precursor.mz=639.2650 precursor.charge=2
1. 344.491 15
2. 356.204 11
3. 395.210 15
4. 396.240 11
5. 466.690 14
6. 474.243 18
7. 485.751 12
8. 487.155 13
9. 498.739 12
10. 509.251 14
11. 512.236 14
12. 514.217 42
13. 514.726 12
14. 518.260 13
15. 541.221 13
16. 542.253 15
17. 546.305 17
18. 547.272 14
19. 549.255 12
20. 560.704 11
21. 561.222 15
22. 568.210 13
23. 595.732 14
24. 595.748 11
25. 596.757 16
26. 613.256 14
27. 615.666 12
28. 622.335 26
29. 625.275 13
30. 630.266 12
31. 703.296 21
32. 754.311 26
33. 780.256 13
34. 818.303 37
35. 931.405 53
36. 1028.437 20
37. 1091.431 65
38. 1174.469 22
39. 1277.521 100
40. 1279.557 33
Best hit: SVC[Carbamidomethyl]LDDEM[Oxidation]HR
Est. probability: 99%
Mods: carbamidomethylation on C3 and oxidation on M8
Mass error: -1.7 ppm
Intensity explained: 27%
Bond coverage: 5 of 9
Source protein: Ubiquinol oxidase subunit 2 (cyoA, Q57FX2)
Position in protein: 288-297
Species: Brucella abortus
Neutral mass: 1276.515 Da
Matched peaks:
1. 344.491 15 ?
2. 356.204 11 ?
3. 395.210 15 ?
4. 396.240 11 ?
5. 466.690 14 ?
6. 474.243 18 ?
7. 485.751 12 ?
8. 487.155 13 ?
9. 498.739 12 ?
10. 509.251 14 ?
11. 512.236 14 ?
12. 514.217 42 ?
13. 514.726 12 ?
14. 518.260 13 ?
15. 541.221 13 ?
16. 542.253 15 ?
17. 546.305 17 ?
18. 547.272 14 ?
19. 549.255 12 ?
20. 560.704 11 ?
21. 561.222 15 ?
22. 568.210 13 ?
23. 595.732 14 ?
24. 595.748 11 y9²⁺
25. 596.757 16 ?
26. 613.256 14 ?
27. 615.666 12 ?
28. 622.335 26 ?
29. 625.275 13 ?
30. 630.266 12 precursor-H2O²⁺
31. 703.296 21 y5
32. 754.311 26 y6-CH4SO
33. 780.256 13 ?
34. 818.303 37 y6
35. 931.405 53 y7
36. 1028.437 20 ?
37. 1091.431 65 y8
38. 1174.469 22 ?
39. 1277.521 100 ?
40. 1279.557 33 ?

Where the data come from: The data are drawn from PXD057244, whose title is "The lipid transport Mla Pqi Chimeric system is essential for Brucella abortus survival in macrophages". organism=Brucella abortus. Sample conditions: material: cell lysate; extract: Strep-tag affinity pull-down of MpcA (MagStrep XT beads). Enzyme: trypsin. Mass spectrometer: timsTOF Pro.